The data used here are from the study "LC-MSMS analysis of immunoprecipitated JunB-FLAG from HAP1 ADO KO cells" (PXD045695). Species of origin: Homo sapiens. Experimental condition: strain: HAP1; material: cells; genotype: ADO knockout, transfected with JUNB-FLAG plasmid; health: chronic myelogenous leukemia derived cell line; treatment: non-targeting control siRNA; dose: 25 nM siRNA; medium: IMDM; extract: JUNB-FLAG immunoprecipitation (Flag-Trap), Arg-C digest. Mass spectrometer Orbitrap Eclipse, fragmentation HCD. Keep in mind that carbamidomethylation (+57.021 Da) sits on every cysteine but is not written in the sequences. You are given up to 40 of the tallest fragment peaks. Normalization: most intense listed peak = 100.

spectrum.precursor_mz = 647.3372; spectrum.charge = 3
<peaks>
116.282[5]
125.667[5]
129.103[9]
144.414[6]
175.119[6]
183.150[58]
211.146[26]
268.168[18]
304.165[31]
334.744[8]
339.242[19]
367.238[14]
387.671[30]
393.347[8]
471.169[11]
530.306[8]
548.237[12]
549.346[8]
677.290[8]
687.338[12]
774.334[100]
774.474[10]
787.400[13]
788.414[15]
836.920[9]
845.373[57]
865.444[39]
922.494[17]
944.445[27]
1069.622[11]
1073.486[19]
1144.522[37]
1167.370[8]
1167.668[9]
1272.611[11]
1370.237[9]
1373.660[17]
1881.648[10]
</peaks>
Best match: PLGVSITKAEVAPEEDER (0.99)
Intensity explained: 77%
Bond coverage: 13 of 17
Measured neutral mass: 1938.990 Da
Fragment assignments: 175.119 = y1, 183.150 = a2, 211.146 = b2, 268.168 = b3, 304.165 = y2, 339.242 = a4, 367.238 = b4, 387.671 = y6^2, 548.237 = y4, 549.346 = b6-H2O, 687.338 = y12^2, 774.334 = y6, 787.400 = y14^2, 845.373 = y7, 865.444 = y16^2, 944.445 = y8, 1073.486 = y9, 1144.522 = y10, 1272.611 = y11, 1373.660 = y12